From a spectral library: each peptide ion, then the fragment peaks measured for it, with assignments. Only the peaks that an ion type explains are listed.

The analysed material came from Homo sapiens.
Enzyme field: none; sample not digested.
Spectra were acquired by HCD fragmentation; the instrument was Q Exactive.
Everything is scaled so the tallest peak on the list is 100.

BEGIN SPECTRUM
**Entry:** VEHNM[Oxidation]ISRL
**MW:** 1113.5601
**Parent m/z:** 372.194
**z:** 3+
84.045[20] = immonium E-H2O
86.097[100] = immonium L/I
87.056[4] = immonium N
102.055[13] = immonium E
110.072[19] = immonium H
132.102[19] = y1
201.123[8] = a2
229.119[4] = b2
375.236[25] = y3
411.734[6] = y7-CH4SO++
443.733[5] = y7++
476.251[7] = y8-CH4SO++
488.320[11] = y4
508.253[9] = y8++
627.254[4] = b5
685.401[7] = y6-CH4SO
749.396[7] = y6
END SPECTRUM
P(correct): 99%

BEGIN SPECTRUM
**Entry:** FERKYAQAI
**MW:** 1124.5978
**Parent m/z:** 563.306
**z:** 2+
84.045[24] = immonium E-H2O
84.081[68] = immonium K-NH3
86.097[100] = immonium L/I
101.071[28] = immonium Q
102.056[22] = immonium E
120.081[72] = immonium F
132.102[59] = y1
136.076[52] = immonium Y
200.103[24] = int(AQ)
203.139[39] = y2
249.123[25] = a2
277.118[11] = b2
313.186[14] = y3-H2O
398.210[15] = b6++
425.253[14] = y7++
433.221[13] = b3
453.728[51] = b7-NH3++
462.242[33] = b7++
488.755[27] = b8-H2O++
489.249[50] = b8-NH3++
497.760[89] = b8++
554.301[26] = precursor-H2O++
554.795[79] = precursor-NH3++
724.374[20] = b5
795.416[39] = b6
906.450[13] = b7-NH3
923.472[37] = b7
994.521[12] = b8
END SPECTRUM
P(correct): 99%

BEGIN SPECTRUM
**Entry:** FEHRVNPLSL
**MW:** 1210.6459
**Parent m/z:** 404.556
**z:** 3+
86.097[100] = immonium L/I
110.072[7] = immonium H
120.081[29] = immonium F
132.102[53] = y1
201.123[6] = y2-H2O
219.134[22] = y2
249.123[10] = a2
277.118[6] = b2
280.166[6] = int(PLS-H2O)
298.174[6] = int(PLS)
392.198[70] = b6++
440.725[49] = b7++
459.269[6] = y8-H2O++
497.266[8] = b8++
531.778[11] = b9-H2O++
540.784[6] = b9++
783.389[40] = b6
END SPECTRUM
P(correct): 99%

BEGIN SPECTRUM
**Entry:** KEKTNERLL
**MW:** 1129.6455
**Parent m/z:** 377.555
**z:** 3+
84.045[23] = immonium E-H2O
84.081[78] = immonium K-NH3
86.097[100] = immonium L/I
87.056[5] = immonium N
102.055[14] = immonium E
132.102[22] = y1
240.135[14] = b2-H2O
344.192[11] = int(KTN)
371.881[92] = precursor-NH3+++
401.287[9] = y3
435.228[5] = b7-NH3++
470.260[4] = b4-NH3
492.778[17] = y8-H2O++
501.788[17] = y8++
530.331[10] = y4
644.377[6] = y5
745.416[12] = y6
END SPECTRUM
P(correct): 99%